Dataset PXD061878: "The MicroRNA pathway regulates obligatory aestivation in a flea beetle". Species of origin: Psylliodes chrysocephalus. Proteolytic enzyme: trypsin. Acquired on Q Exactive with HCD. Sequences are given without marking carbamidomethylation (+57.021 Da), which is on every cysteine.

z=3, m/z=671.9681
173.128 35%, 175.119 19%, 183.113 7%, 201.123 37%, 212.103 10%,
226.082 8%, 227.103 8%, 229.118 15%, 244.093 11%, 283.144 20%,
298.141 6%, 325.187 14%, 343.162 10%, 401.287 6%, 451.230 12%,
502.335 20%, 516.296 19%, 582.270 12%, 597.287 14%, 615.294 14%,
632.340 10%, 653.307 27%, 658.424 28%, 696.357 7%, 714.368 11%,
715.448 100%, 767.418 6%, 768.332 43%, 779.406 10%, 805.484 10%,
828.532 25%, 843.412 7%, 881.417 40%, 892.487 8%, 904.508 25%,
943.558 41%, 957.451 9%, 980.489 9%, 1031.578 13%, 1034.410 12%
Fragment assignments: 175.12 y1 +R; 451.23 y3 +FE; 582.27 y4 +M; 653.31 y5 +A; 768.33 y6 +D; 881.42 y7 +L; 980.49 y8 +V; 201.12 b2 +SL; 1034.41 b9; 183.11 b2-18; 298.14 b3-18; 173.13 a2; 343.16 internal-NEV
Candidate: SLDSEQMNEVLDAMFER
Certainty: 0.99
Modified residues: none
Precursor error: +0.3 ppm
Explained intensity: 36%
Backbone bonds with an ion: 8 of 16
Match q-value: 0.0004
From protein: cAMP-dependent protein kinase type II regulatory subunit (PSYICH_LOCUS11074, A0A9P0D4J9)
Protein positions: 135-151
Residues the ladder does not order: S1-L2, D3-E9, F15-E16
Likely co-fragmented peptide: VTLDDAVENIDIGGVTLLR/3 at m/z 671.70, with 401.29 y3; 502.34 y4; 615.29 b6; 658.42 y6; 714.37 b7; 715.45 y7; 828.53 y8; 843.41 b8; 943.56 y9; 957.45 b9